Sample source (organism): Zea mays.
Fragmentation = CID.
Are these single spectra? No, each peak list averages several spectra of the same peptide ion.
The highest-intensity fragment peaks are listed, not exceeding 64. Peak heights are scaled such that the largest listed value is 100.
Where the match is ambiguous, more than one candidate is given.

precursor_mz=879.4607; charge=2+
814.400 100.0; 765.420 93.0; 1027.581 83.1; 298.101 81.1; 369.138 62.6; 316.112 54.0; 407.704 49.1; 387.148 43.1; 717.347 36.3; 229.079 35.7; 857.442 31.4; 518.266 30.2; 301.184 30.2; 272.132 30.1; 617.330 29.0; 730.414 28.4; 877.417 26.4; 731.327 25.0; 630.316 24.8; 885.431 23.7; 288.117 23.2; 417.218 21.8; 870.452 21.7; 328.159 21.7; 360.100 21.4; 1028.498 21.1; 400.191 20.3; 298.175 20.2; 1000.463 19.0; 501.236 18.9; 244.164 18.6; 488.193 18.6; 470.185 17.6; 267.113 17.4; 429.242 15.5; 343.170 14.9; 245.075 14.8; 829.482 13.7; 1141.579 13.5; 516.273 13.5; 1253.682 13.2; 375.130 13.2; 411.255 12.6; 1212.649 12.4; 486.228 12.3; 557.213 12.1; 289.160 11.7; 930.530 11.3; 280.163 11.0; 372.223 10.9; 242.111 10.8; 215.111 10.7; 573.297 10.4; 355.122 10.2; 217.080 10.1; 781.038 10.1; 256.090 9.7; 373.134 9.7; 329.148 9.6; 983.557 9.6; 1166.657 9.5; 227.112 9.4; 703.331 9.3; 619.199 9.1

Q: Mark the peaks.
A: 289.160 (y(3)), 417.218 (y(5)), 518.266 (y(6)), 617.330 (y(7)), 730.414 (y(8)), 829.482 (y(9)), 930.530 (y(10)), 1027.581 (y(11)), 765.420 (y(16)++), 229.079 (b(2)), 316.112 (b(3)), 387.148 (b(4)), 488.193 (b(5)), 731.327 (b(7)), 1028.498 (b(10)), 1141.579 (b(11)), 215.111 (y(2)-NH3), 272.132 (y(3)-NH3), 343.170 (y(4)-NH3), 400.191 (y(5)-NH3), 501.236 (y(6)-NH3), 1166.657 (y(12)-NH3), 1253.682 (y(13)-NH3), 298.101 (b(3)-H2O), 369.138 (b(4)-H2O), 470.185 (b(5)-H2O), 557.213 (b(6)-H2O), 288.117 (a(3)), 703.331 (a(7)), 870.452 (prec-H2O++), 280.163 (internal-PTV-H2O), 298.175 (internal-PTV), 411.255 (internal-PTVL)

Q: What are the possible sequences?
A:
- [+42.0106]-ADSATSRPTVLVTGAGGR (near certain)